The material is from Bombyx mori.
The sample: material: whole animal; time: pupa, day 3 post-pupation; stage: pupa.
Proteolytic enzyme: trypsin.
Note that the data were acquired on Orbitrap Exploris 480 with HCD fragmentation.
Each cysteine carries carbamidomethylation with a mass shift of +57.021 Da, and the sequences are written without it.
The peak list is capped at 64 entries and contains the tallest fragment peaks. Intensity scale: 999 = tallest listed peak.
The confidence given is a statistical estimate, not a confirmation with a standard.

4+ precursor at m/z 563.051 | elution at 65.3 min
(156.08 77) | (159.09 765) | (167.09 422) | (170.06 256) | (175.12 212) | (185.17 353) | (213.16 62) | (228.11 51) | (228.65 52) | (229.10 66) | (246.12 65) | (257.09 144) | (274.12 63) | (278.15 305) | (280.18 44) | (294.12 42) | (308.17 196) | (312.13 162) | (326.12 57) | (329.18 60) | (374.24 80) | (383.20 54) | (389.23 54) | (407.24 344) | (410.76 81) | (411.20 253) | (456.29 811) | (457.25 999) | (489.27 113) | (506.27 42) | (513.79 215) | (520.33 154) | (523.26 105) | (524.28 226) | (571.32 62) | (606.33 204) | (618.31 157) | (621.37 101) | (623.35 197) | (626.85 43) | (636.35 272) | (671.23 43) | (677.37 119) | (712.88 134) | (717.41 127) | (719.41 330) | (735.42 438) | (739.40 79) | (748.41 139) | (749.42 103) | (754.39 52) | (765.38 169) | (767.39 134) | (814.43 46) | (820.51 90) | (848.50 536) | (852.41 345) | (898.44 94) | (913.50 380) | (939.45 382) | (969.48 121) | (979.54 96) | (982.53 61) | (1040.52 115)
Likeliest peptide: SSHVIVMAATNRPNSIDPALR
Confidence in the match: near certain, 99%
Lower-ranked matches: none in contention
Modifications: none | Calculated monoisotopic mass: 2248.1746 Da | Explained intensity: 23% | Backbone bonds with an ion: 12 of 20 | Protein match: vesicle-fusing ATPase (ter94, Q2V0H5) | Protein's organism: Bombyx mori
Peak assignments:
* 456.29 = y4
* 411.20 = b4
* 524.28 = b5
* 175.12 = y1
* 623.35 = b6
* 312.13 = b3
* 748.41 = y14++
* 712.88 = y13++
* 677.37 = y12++
* 739.40 = y14-H2O++
* 571.32 = y5
* 982.53 = y9
* 383.20 = a4
* 754.39 = b7
* 228.65 = y4++
* 626.85 = y11++
* 294.12 = b3-H2O
* 506.27 = b5-H2O
Apparently also in the isolation window: WSSFEDNLK, charge 2, m/z 563.26; its peaks: b2 274.12, y3 374.24, y4 489.27, y5 618.31, y6 765.38, y7 852.41, y8 939.45